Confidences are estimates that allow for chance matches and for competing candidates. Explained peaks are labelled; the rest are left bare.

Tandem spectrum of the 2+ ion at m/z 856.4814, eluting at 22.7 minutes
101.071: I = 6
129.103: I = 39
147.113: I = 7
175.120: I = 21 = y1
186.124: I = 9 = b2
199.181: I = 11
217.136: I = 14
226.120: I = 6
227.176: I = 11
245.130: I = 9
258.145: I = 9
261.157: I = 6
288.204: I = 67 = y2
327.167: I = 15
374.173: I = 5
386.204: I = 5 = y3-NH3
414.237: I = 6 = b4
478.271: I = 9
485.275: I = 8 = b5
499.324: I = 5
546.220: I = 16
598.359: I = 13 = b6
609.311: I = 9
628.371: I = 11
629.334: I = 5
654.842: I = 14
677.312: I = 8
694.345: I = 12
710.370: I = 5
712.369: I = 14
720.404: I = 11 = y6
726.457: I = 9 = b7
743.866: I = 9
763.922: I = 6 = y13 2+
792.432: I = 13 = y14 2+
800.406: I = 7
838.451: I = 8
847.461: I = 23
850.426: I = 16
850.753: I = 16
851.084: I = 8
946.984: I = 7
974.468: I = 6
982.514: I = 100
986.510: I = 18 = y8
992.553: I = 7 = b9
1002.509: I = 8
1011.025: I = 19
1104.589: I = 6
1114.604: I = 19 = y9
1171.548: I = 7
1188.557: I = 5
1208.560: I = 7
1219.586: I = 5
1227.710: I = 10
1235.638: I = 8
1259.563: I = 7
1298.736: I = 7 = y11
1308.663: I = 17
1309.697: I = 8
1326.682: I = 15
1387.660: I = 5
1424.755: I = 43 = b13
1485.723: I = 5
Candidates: {"KGVEALKEHGFLDIR": 0.99}
Monoisotopic mass: 1710.9417 Da
Mass error: +3.8 ppm
Backbone bonds with an ion: 9 of 14
Taxon: Methanococcus maripaludis
Precursor neutral mass: 1710.948 Da
Order not shown by the fragments: V3-E4, E8-H9, G10-D13
Further peaks fit a co-eluting peptide: ILVKDKEYDMPFSK (2+, m/z 856.96): 147.113 -> y1, 227.176 -> b2, 478.271 -> y4, 609.311 -> y5, 1104.589 -> b9, 1235.638 -> b10, 1259.563 -> y10, 1387.660 -> y11

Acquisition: Organisms in this study: Nitratidesulfovibrio vulgaris str. Hildenborough and Methanococcus maripaludis S2. Experimental condition: treatment: monoculture; material: whole cells; medium: CCMA medium, anaerobic, 37 °C; time: stationary phase. Digestion protease: trypsin. Acquisition: HCD on Orbitrap Exploris 480.